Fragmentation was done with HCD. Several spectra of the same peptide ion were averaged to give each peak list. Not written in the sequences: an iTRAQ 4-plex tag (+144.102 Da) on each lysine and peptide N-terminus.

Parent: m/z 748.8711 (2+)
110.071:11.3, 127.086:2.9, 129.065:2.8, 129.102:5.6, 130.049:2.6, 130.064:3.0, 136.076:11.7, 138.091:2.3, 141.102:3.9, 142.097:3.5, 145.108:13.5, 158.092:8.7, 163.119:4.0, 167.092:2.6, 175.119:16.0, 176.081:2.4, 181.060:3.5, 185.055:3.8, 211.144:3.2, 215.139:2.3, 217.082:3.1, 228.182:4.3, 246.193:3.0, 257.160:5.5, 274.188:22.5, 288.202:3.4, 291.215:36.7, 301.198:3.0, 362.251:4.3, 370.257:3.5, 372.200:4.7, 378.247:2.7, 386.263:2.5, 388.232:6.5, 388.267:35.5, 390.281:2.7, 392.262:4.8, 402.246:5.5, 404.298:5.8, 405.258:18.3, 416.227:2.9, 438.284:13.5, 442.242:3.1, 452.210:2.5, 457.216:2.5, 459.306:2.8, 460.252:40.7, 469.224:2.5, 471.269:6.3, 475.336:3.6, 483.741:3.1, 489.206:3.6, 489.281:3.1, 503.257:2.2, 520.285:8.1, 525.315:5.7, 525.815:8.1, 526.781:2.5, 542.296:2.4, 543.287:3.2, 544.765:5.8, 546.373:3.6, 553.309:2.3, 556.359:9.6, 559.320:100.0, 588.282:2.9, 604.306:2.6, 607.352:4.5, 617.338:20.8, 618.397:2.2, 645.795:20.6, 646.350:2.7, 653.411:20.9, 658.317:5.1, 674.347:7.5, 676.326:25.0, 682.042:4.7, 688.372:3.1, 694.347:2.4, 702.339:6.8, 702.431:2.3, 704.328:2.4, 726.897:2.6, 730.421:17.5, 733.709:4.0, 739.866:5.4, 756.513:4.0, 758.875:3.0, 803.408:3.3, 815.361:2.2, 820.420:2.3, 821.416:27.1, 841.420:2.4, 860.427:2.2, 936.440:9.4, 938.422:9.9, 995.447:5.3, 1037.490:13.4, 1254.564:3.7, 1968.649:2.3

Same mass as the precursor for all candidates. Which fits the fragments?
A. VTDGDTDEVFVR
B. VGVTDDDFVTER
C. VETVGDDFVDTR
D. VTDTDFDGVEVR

D = VTDTDFDGVEVR. b and y ions matched to peaks: 4 for A, 2 for B, 2 for C and 11 for D.

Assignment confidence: firm, 99%
Matched peaks:
y1+: 175.119
y2+: 274.188
y5+: 559.320
y6+: 674.347
y7+: 821.416
y8+: 936.440
y9+: 1037.490
b3+: 460.252
b5+: 676.326
b7+: 938.422
b8+: 995.447
y1-NH3+: 158.092
y2-NH3+: 257.160
y5-NH3+: 542.296
y7-H2O+: 803.408
b3-H2O+: 442.242
b4-H2O+: 543.287
b5-H2O+: 658.317
precursor-H2O++: 739.866
cleaved tag: 145.108